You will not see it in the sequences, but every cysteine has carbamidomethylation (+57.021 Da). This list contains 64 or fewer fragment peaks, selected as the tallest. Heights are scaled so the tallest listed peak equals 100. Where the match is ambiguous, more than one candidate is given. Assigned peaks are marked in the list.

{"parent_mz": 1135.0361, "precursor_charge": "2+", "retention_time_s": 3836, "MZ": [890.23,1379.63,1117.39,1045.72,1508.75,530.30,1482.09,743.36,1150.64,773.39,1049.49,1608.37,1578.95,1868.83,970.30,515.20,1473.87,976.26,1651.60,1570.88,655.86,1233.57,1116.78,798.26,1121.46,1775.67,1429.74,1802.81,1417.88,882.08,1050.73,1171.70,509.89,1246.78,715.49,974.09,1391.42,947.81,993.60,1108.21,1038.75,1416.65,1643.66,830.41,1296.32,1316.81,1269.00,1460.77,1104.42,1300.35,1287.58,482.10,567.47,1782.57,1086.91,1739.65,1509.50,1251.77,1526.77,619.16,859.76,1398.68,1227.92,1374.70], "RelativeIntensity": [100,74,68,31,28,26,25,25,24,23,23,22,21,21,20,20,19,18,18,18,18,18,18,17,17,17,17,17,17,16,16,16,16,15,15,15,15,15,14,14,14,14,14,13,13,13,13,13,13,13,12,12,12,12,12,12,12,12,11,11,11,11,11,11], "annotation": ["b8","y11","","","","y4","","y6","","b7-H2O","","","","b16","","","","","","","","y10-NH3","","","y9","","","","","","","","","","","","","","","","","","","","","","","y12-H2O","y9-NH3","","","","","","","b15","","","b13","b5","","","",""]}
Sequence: (-17.03)-QNTYETAVEENTYNVEILR - high, 90%
Modifications: cyclisation to pyroglutamate on the N-terminus
Chemical formula: C98H149N25O37
Calculated mass: 2268.0546 Da
Explained intensity: 29%
Bonds covered: 6 of 18
From protein: Desmocollin-3 (Dsc3, P55850)
Location: 357-375
Species: Mus musculus
Order not shown by the fragments: Q1-E5, T6-V8, N11-Y13, N14-V15, I17-R19

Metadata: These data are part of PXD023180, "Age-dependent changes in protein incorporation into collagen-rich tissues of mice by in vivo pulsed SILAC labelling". The origin of the sample is Mus musculus. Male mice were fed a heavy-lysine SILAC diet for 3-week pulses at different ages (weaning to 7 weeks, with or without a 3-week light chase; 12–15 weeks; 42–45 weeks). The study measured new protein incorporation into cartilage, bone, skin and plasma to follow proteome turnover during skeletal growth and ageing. Conditions of this sample: treatment: pulsed SILAC heavy lysine diet. Proteolytic enzyme: trypsin. These are CID spectra. Fragment masses are of low resolution, good to about 0.5 m/z.